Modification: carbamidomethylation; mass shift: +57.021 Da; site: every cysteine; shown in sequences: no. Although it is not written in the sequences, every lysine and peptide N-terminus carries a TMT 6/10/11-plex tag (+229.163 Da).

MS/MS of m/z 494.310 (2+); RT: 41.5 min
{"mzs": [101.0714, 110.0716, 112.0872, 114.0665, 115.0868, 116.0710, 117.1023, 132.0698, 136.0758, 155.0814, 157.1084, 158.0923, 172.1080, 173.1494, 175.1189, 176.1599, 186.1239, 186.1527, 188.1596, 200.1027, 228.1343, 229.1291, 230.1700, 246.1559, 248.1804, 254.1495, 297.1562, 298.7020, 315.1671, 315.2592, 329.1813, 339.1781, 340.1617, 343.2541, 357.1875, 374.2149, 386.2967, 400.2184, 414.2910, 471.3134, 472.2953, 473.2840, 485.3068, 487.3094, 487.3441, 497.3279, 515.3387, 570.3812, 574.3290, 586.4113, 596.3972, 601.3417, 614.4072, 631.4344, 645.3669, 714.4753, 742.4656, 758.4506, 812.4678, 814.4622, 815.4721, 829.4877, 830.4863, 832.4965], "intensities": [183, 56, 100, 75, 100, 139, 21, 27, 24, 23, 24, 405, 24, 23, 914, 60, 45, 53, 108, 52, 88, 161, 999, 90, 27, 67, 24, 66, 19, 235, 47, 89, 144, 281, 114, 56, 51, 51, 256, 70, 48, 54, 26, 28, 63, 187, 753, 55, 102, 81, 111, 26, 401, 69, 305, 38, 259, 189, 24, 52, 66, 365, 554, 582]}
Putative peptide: LATVQAR
Estimated probability: 99%
Molecular formula: C40[13C]4H79N12[15N]O12; Monoisotopic mass: 986.6076 Da; Cleavages seen: 6 of 6; Source protein: Transformation/transcription domain-associated protein (Trrap, Q80YV3); Residues: 2325-2331; Neutral mass: 986.605 Da; Residues whose order the peaks leave open: none
Assignments: 101.0714 = Q immonium; 112.0872 = R-17 immonium; 157.1084 = y1-18; 158.0923 = y1-17; 172.1080 = internal QA-28; 175.1189 = y1; 200.1027 = internal QA; 228.1343 = internal VQ; 229.1291 = y2-17; 230.1700 = cleaved tag; 246.1559 = y2; 315.2592 = a1; 329.1813 = internal TVQ; 343.2541 = b1; 357.1875 = y3-17; 374.2149 = y3; 386.2967 = a2; 400.2184 = internal ATVQ; 414.2910 = b2; 473.2840 = y4; 485.3068 = precursor-18^2; 487.3441 = a3; 497.3279 = b3-18; 515.3387 = b3; 574.3290 = y5; 586.4113 = a4; 596.3972 = b4-18; 614.4072 = b4; 645.3669 = y6; 714.4753 = a5; 742.4656 = b5

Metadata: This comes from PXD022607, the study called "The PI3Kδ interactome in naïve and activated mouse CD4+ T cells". Sample: Mus musculus. The sample: material: CD4+ T cell blasts; extract: streptavidin affinity purification; mixed: p110δ-AviTag vs control pull-down, unstimulated vs TCR-stimulated. Protease used: trypsin. Fragment spectra were generated by HCD and measured on Q Exactive Plus.